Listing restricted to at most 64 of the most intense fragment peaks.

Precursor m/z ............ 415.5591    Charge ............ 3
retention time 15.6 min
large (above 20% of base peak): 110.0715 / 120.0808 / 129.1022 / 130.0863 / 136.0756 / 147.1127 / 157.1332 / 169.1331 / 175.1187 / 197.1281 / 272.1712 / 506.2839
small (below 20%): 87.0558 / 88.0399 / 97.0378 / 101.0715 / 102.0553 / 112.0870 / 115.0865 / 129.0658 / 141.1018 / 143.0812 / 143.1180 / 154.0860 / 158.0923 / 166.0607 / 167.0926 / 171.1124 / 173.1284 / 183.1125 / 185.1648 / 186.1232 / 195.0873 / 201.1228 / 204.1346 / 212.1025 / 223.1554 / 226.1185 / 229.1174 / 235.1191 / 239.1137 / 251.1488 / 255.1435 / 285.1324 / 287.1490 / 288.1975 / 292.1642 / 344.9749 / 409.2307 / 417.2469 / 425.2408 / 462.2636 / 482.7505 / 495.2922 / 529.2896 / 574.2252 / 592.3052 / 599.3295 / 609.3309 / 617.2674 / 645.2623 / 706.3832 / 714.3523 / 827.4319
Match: PVIDNPNYKGK
Probability: 99%
Modifications: none | Molecular formula: C56H89N15O17 | Share of listed intensity explained: 36% | Backbone bonds with an ion: 7 of 10 | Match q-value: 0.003 | Source protein: Calnexin (CANX, P27824) | Measured neutral mass: 1243.655 Da | Residues whose order the peaks leave open: P1-V2, I3-D4, Y8-K9
Fragment assignments: 147.1127 y1+, 204.1346 y2+, 495.2922 y4+, 609.3309 y5+, 706.3832 y6+, 197.1281 b2+, 425.2408 b4+, 129.1022 y1-H2O+, 130.0863 y1-NH3+, 186.1232 y2-H2O+, 592.3052 y5-NH3+, 169.1331 a2+, 87.0558 imm(N), 88.0399 imm(D), 136.0756 imm(Y)

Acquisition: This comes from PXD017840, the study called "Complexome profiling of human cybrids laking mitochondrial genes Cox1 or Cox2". The sample was prepared from Homo sapiens. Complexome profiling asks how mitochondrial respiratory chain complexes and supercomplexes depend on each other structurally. Recorded for this sample: run type: fraction series; strain: 143B osteosarcoma-derived cybrid; genotype: lacking mitochondrial MT-CO1 (Cox1); extract: blue-native gel slice, in-gel tryptic digest; fraction: 37. Digested with trypsin. Precursors were fragmented using HCD; instrument: Q Exactive.